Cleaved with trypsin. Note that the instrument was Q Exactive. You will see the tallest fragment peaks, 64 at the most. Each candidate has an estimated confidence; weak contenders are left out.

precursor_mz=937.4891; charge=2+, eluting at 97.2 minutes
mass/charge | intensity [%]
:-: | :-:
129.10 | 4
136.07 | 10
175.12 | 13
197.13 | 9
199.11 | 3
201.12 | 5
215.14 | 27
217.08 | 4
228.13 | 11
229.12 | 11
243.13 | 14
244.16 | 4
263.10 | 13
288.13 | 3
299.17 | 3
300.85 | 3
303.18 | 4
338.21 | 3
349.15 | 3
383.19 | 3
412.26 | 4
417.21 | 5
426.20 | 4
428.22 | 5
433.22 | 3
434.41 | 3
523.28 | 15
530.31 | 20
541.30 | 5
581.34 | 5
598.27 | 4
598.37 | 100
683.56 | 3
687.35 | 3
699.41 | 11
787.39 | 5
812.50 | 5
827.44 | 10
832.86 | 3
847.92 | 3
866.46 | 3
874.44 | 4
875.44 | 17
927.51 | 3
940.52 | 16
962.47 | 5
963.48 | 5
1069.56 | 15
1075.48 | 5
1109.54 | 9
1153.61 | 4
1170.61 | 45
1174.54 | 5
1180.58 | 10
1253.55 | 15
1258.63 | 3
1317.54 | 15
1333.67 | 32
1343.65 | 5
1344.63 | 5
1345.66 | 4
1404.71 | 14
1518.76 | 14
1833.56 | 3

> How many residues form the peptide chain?
It has 16 residues.

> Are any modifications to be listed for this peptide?
No modification to report.

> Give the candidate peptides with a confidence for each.
EIINAYTELNDPVVQR - firm

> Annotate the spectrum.
136.07 is Y immonium | 175.12 is y1 | 197.13 is int(PV) | 215.14 is a2 | 228.13 is int(IN) | 243.13 is b2 | 299.17 is int(INA) | 303.18 is y2 | 338.21 is b3-H2O | 349.15 is int(NAY) | 412.26 is int(IINA) | 426.20 is int(NDPV) | 523.28 is b5-H2O | 541.30 is b5 | 581.34 is y5-NH3 | 598.37 is y5 | 787.39 is b7-H2O | 827.44 is y7 | 940.52 is y8 | 1069.56 is y9 | 1170.61 is y10 | 1333.67 is y11 | 1404.71 is y12 | 1518.76 is y13

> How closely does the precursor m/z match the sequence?
Using the theoretical m/z of 937.4863, one obtains an error of +2.9 ppm.

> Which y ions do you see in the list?
y1, y2, y5, y7, y8, y9, y10, y11, y12 and y13.

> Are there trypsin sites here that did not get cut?
Zero.